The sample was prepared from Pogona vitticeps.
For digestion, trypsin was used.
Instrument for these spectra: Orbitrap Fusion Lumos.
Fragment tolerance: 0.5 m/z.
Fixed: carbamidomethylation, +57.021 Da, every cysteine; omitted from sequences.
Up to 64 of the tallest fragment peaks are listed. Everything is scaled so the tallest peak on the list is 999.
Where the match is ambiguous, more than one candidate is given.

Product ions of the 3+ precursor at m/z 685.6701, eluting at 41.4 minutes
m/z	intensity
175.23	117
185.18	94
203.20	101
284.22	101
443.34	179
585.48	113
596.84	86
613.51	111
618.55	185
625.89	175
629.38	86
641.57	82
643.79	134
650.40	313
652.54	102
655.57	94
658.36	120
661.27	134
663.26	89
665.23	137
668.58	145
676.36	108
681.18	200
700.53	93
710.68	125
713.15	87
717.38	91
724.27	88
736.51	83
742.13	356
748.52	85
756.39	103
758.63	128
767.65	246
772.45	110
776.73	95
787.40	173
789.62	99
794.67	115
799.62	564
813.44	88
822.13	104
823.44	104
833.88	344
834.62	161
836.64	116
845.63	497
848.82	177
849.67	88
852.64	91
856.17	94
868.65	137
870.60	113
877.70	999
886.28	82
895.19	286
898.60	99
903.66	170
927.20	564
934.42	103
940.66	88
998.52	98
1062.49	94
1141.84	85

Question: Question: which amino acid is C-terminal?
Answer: Arginine, written R.

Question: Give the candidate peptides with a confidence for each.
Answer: TTVGVDGSLYKM[Oxidation]HPQYSR
Estimated probability: 0.99
Next best: n/a

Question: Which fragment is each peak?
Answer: y5 at 650.40, y6 at 787.40, y7 at 934.42, y8 at 1062.49, y9++ at 613.51, y12++ at 742.13, y13++ at 799.62, y14++ at 848.82, y15++ at 877.70, y15+++ at 585.48, y16++ at 927.20, y16+++ at 618.55, b2 at 203.20, b8 at 717.38, b2-H2O at 185.18, b3-H2O at 284.22, y1 or a2 at 175.23

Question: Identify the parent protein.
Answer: hexokinase (LOC110086784, A0A6J0UWE8), residues 408 to 425.

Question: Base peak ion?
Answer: The ion at m/z 877.70 is y15++, corresponding to the last 15 residues (GVDGSLYKMHPQYSR), charge 2+.

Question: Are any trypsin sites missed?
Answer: 1: after K11.

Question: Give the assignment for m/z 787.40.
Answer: m/z 787.40 is assigned as y6, that is, the last 6 residues (HPQYSR), charge 1+.